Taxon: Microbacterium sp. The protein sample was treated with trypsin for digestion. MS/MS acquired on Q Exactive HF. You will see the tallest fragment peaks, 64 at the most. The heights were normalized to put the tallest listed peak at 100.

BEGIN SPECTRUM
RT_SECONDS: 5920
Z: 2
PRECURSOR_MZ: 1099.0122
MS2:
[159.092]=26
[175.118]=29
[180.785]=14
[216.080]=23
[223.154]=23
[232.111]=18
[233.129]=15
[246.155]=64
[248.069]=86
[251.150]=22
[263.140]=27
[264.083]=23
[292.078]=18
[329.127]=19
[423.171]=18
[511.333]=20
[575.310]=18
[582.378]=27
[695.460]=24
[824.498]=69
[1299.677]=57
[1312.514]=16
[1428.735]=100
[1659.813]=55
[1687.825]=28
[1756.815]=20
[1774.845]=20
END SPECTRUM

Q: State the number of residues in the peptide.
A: It contains 19 residues.

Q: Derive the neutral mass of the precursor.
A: The m/z less the proton mass (1.00728), all multiplied by 2, is 2196.010 Da.

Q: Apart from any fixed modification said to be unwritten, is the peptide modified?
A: Yes, as follows: carbamidomethylation on C14 and carbamidomethylation on C17.

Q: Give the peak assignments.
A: 263.140 = y2; 423.171 = y3; 511.333 = b4; 582.378 = b5; 695.460 = b6; 824.498 = b7; 1299.677 = b12; 1428.735 = b13; 1687.825 = b15; 1774.845 = b16; 1756.815 = b16-H2O; 1659.813 = a15; 248.069 = internal-SC[+57.0215]; 264.083 = internal-C[+57.0215]M-CO; 292.078 = internal-C[+57.0215]M

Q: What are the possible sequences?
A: LRQLALEGTDMAEC[+57.0215]VSC[+57.0215]ML
Confidence: 0.99

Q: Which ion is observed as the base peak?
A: Ion b13 is the peak at m/z 1428.735: the first 13 residues (LRQLALEGTDMAE), charge 1+.

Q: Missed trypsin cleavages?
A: Uncut after R2; total 1.